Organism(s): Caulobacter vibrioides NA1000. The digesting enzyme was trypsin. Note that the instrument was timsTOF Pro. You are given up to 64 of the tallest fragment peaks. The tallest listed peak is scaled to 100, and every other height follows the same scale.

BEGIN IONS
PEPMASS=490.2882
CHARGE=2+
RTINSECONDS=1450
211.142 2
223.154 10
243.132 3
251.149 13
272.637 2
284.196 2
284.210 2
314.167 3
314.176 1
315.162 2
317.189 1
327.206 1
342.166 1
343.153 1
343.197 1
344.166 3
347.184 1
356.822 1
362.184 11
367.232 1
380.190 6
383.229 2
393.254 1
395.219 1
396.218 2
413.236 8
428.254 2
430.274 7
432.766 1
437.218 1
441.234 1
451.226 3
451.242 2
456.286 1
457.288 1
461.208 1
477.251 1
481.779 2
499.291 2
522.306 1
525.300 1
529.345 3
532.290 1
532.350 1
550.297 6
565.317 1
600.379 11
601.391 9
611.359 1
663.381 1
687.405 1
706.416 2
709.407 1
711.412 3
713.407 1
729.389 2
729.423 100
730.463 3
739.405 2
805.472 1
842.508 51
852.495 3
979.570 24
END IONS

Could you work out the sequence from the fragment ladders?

The precursor is at m/z 490.2882, its charge is 2+, and its neutral mass is 978.562 Da.

Stepping through the y ions from the C-terminus, beginning from water plus a proton (19.018):
y ion 317.189: +298.171 = a gap, not read here
y ion 430.274: +113.085 = L/I
y ion 529.345: +99.071 = V
y ion 600.379: +71.034 = A
y ion 729.423: +129.044 = E
y ion 842.508: +113.085 = L/I
Going from the last y ion to the whole peptide (MH+): 137.06 = H

From a start of one proton (1.007), the b ions read from the N-terminal end:
b2 251.149: +250.142 = a gap that may be H + L/I (this step gives no order)
b3 380.190: +129.041 = E
b4 451.226: +71.036 = A
b5 550.297: +99.071 = V
b6 663.381: +113.084 = L/I
Remainder from the last b ion to MH+ minus water: 298.18 = a gap, not read here

Combined: HLEAVL<298.171>. These steps give only the mass of each gap. L = Leu or Ile.

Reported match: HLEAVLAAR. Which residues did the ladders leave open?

AAR weighs 298.175, for the gap of 298.171.
The peptide's calculated mass is 978.561 Da.

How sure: 99%
Explained peaks: 223.154 is a2, 243.132 is internal-LE, 251.149 is b2, 284.196 is internal-AVL, 314.167 is internal-LEA, 317.189 is y3, 362.184 is b3-H2O, 380.190 is b3, 413.236 is internal-LEAV, 430.274 is y4, 451.226 is b4, 481.779 is precursor-NH3++, 529.345 is y5, 532.290 is b5-H2O, 550.297 is b5, 600.379 is y6, 663.381 is b6, 711.412 is y7-H2O, 729.423 is y7, 842.508 is y8, 979.570 is precursor